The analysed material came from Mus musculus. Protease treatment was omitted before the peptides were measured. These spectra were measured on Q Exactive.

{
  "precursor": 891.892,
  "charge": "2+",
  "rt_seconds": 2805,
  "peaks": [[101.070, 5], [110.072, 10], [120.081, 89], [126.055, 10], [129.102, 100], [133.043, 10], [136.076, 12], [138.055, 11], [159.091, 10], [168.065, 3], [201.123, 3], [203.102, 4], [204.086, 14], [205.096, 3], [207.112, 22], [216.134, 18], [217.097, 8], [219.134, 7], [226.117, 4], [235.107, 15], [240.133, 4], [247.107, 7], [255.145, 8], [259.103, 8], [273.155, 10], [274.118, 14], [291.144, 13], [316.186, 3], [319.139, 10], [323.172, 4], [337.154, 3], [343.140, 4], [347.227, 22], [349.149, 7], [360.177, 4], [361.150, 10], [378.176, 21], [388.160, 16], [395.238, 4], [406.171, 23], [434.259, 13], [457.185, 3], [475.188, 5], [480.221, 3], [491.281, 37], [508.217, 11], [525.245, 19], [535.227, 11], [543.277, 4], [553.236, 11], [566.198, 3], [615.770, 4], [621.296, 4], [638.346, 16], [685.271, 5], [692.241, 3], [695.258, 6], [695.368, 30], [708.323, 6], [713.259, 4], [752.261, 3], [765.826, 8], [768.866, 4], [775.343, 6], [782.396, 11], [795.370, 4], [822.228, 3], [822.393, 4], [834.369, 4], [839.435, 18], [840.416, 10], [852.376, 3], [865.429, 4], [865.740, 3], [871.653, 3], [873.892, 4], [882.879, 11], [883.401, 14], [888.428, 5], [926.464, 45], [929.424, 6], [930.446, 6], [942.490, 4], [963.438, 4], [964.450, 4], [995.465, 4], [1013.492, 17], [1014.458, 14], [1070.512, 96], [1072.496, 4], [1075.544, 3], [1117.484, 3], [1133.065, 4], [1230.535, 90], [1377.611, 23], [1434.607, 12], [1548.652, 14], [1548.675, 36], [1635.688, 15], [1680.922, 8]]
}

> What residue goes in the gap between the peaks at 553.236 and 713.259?
The peaks are 160.023 apart, matching cysteine (C) with carbamidomethylation with residue mass 160.031.

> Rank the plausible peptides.
- FSGGGFC(cam)GSSGSGFGSKSL, probability 99%

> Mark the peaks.
219.134 -> y2; 347.227 -> y3; 434.259 -> y4; 491.281 -> y5; 638.346 -> y6; 695.368 -> y7; 782.396 -> y8; 839.435 -> y9; 926.464 -> y10; 1013.492 -> y11; 1070.512 -> y12; 1230.535 -> y13; 615.770 -> y13++; 1377.611 -> y14; 1434.607 -> y15; 1548.675 -> y17; 1635.688 -> y18; 235.107 -> b2; 349.149 -> b4; 406.171 -> b5; 553.236 -> b6; 713.259 -> b7; 201.123 -> y2-H2O; 822.393 -> y9-NH3; 995.465 -> y11-H2O; 765.826 -> y17-H2O++; 217.097 -> b2-H2O; 274.118 -> b3-H2O; 388.160 -> b5-H2O; 535.227 -> b6-H2O; 695.258 -> b7-H2O; 207.112 -> a2; 378.176 -> a5; 525.245 -> a6; 685.271 -> a7; 882.879 -> precursor-H2O++; 205.096 -> internal GF; 216.134 -> internal SK; 255.145 -> internal GSK-H2O; 259.103 -> internal SGGG; 273.155 -> internal GSK; 319.139 -> internal GGGF; 120.081 -> imm. F; 133.043 -> imm. C(cam)

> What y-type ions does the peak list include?
y2, y3, y4, y5, y6, y7, y8, y9, y10, y11, y12, y13, y14, y15, y17 and y18.

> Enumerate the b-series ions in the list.
b2, b4, b5, b6 and b7.